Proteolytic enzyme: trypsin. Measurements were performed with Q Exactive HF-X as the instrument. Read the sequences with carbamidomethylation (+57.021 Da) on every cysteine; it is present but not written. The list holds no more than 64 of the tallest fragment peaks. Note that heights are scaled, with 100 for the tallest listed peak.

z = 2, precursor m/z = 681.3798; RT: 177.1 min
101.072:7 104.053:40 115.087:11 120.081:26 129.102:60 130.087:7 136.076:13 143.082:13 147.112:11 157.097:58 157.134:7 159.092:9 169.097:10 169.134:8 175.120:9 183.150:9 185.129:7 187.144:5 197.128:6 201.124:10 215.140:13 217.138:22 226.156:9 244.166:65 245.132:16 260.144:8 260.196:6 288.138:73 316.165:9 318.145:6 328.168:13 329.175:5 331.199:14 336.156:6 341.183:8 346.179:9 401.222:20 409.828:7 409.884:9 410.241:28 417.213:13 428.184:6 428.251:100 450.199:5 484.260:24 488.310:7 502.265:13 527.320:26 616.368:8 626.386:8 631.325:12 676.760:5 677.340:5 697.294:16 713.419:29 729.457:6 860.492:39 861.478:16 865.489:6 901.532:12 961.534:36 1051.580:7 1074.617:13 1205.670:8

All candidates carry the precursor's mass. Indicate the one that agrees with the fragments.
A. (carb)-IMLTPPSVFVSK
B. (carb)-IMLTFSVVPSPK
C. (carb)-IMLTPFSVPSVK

B.

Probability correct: 0.90
Peaks accounted for: 428.251 [y4+], 288.138 [b2+], 244.166 [y2+], 129.102 [a1+], 157.097 [b1+], 104.053 [M immonium], 860.492 [y8+], 961.534 [y9+], 713.419 [y7+], 410.241 [y4-H2O+], 120.081 [F immonium], 527.320 [y5+], 484.260 [b4-H2O+], 217.138 [ML-CO internal], 401.222 [b3+], 245.132 [ML internal], 331.199 [y3+], 328.168 [MLT-H2O internal], 1074.617 [y10+], 215.140 [LT internal], 502.265 [b4+], 631.325 [b5-H2O+], 147.112 [y1+], 226.156 [y2-H2O+], 346.179 [MLT internal], 626.386 [y6+], 1205.670 [y11+], 169.134 [VP-CO internal], 260.144 [a2+], 130.087 [y1-NH3+], 318.145 [TFS-H2O internal], 336.156 [TFS internal], 197.128 [VP internal], 187.144 [LT-CO internal]